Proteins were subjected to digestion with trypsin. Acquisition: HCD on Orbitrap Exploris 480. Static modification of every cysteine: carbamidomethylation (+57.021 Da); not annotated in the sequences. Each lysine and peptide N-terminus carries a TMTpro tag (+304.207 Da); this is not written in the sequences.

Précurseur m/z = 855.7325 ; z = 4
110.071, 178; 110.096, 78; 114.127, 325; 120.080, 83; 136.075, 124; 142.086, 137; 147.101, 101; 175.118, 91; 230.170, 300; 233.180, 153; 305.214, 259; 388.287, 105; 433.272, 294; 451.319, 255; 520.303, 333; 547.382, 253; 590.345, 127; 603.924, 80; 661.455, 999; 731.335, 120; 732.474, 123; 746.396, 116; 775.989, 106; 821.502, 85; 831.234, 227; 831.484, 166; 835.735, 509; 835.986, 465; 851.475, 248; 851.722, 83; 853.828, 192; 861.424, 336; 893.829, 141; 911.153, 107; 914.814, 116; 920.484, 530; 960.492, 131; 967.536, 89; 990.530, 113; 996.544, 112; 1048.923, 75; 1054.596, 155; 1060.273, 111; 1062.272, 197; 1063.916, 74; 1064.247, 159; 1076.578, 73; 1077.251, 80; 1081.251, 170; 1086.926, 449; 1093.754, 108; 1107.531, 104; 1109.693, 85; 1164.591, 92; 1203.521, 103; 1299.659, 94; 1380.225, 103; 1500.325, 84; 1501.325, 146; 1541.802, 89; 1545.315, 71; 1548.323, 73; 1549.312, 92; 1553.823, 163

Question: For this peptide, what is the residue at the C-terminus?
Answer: That is lysine (K).

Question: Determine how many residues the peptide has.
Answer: Residues: 18.

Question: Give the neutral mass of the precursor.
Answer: With 1.00728 as the proton mass, (m/z − 1.00728) × 4 = 3418.901 Da.

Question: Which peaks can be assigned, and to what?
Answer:
ion	m/z
immonium F	120.08
immonium Y	136.08
intact tag	305.21
b1	433.27
y1	451.32
b2	520.30
y4^2	547.38
y5^2	603.92
y3	661.46
y7^2	732.47
b4	746.40
y8^2	775.99
p-98^4	831.23
p-98^4 13C	831.48
p-17^4	851.48
p-17^4 13C	851.72
y13^3	853.83
b5	861.42
b15^3	920.48
b6	960.49
y16^3	967.54
b17^3	990.53
y17^3	996.54
y4	1093.75
b13^2	1107.53
b7	1203.52
b15^2	1380.23

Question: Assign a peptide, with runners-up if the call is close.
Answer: QSPEDVY[Phospho]FSKSEQLKPLK, 99%

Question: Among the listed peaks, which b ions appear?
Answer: b1, b2, b4, b5, b6, b7, b13, b15 and b17.